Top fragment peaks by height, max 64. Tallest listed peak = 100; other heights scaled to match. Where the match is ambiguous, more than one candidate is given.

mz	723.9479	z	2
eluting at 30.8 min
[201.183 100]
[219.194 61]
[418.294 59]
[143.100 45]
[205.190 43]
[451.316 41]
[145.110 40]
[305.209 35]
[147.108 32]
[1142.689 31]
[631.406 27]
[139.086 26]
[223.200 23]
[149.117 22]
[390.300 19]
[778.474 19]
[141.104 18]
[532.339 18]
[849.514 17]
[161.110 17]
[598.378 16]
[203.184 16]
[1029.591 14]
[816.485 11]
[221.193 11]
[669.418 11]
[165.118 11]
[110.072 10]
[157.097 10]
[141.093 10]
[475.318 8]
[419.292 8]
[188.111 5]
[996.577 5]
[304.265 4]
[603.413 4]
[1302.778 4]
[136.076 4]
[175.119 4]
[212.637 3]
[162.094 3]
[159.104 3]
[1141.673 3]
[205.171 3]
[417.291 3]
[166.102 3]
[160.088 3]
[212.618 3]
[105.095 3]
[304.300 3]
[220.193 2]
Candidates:
#1 (+304.21)-IGGVFAFK(+304.21) (confidence 99%)
Modifications: an iTRAQ 8-plex tag on the N-terminus and an iTRAQ 8-plex tag on K8
Chemical formula: C56[13C]14H111N15[15N]2O15
Calculated monoisotopic mass: 1445.8856 Da
Precursor mass error: -3.0 ppm
Matched peaks: 305.209 (intact tag) | 390.300 (a1) | 418.294 (b1) | 451.316 (y1) | 475.318 (b2) | 532.339 (b3) | 598.378 (y2) | 603.413 (a4) | 631.406 (b4) | 669.418 (y3) | 778.474 (b5) | 816.485 (y4) | 849.514 (b6) | 996.577 (b7) | 1029.591 (y7)

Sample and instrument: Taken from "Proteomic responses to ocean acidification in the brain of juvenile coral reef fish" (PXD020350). This sample is of Acanthochromis polyacanthus origin. Digest: trypsin. MS used: Q Exactive HF.